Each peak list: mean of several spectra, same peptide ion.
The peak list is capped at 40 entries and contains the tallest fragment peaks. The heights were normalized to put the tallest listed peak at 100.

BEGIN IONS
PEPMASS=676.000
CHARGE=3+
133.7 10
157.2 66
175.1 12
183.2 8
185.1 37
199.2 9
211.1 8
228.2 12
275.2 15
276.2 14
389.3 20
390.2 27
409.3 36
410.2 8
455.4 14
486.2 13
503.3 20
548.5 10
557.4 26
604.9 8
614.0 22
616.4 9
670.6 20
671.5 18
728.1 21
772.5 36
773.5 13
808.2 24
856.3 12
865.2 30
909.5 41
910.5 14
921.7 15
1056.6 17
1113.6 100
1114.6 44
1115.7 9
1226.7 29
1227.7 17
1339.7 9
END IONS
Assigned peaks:
- 175.1: y(1) +R
- 409.3: y(3) +YA
- 772.5: y(6) +TFD
- 909.5: y(7) +H
- 455.4: y(7) 2+
- 1056.6: y(8) +F
- 1113.6: y(9) +G
- 557.4: y(9) 2+
- 1226.7: y(10) +I
- 614.0: y(10) 2+
- 1339.7: y(11) +L
- 670.6: y(11) 2+
- 728.1: y(12) 2+ +D
- 808.2: y(13) 2+ +C[+57.0215]
- 865.2: y(14) 2+ +N
- 921.7: y(15) 2+ +L
- 185.1: b(2) +AL
- 228.2: y(2)-H2O
- 548.5: y(9)-H2O 2+
- 604.9: y(10)-H2O 2+
- 157.2: y(1)-H2O or a(2)
- 410.2: y(3) M+1
- 773.5: y(6) M+1
- 910.5: y(7) M+1
- 1114.6: y(9) M+1
- 1227.7: y(10) M+1
Leading candidate: ALLNC[+57.0215]DLIGFHTFDYAR (confidence 0.99)
Mods: carbamidomethylation on C5
Molecular formula: C92H136N24O26S
Explained intensity: 78%
Cleavages seen: 12 of 16
Order not shown by the fragments: A1-L2, T12-D14, Y15-A16

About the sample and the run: In terms of species, the sample is from Zea mays. How were the ions fragmented? By HCD. Fragment tolerance: 0.5 m/z.